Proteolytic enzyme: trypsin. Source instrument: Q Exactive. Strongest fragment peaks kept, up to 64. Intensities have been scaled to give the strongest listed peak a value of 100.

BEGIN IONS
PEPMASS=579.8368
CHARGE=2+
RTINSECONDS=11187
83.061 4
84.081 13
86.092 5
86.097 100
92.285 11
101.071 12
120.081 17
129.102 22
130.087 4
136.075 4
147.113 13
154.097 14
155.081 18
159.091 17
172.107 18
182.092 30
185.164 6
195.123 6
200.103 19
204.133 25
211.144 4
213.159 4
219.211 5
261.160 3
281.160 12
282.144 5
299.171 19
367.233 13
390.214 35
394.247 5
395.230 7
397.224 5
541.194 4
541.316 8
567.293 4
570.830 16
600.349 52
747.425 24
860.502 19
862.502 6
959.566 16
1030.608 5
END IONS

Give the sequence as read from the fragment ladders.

Since the precursor at m/z 579.8368 has charge 2+, its neutral mass is 1157.659 Da.

y series, read from the C-terminus, beginning at water plus a proton (19.018):
y1 147.113: +128.095 = K
y2 204.133: +57.020 = G
y3 390.214: +186.081 = W
y5 600.349: +210.135 = a gap (could be L/I + P, in either order)
y6 747.425: +147.076 = F
y7 860.502: +113.077 = L/I
y8 959.566: +99.064 = V
y9 1030.608: +71.042 = A
Gap from the last y ion to MH+: 128.06 = Q

b ions, from the N-terminus, starting at a proton (1.007):
b2 200.103: +199.096 = a gap (could be A + Q, in either order)
b3 299.171: +99.068 = V

Result: QAVLF(210.135 Da)WGK, incomplete where a mass is shown. Leu and Ile weigh the same, so both are written L.

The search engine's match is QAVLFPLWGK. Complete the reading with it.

PL accounts for the 210.135 gap (calc. 210.137).
Its calculated mass is 1157.660 Da, and the precursor gives 1157.659.

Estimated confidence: 99%
Fragment annotation: 84.081 -> Imm-K-NH3, 86.097 -> Imm-L/I, 101.071 -> a1, 120.081 -> Imm-F, 129.102 -> y1-H2O, 130.087 -> y1-NH3, 147.113 -> y1, 159.091 -> Imm-W, 172.107 -> a2, 182.092 -> b2-H2O, 185.164 -> int VL-CO, 200.103 -> b2, 204.133 -> y2, 211.144 -> int PL, 213.159 -> int VL, 261.160 -> int LF, 281.160 -> b3-H2O, 282.144 -> b3-NH3, 299.171 -> b3, 390.214 -> y3, 394.247 -> b4-H2O, 395.230 -> b4-NH3, 397.224 -> int PLW, 541.316 -> b5-H2O, 570.830 -> parent-H2O++, 600.349 -> y5, 747.425 -> y6, 860.502 -> y7, 959.566 -> y8, 1030.608 -> y9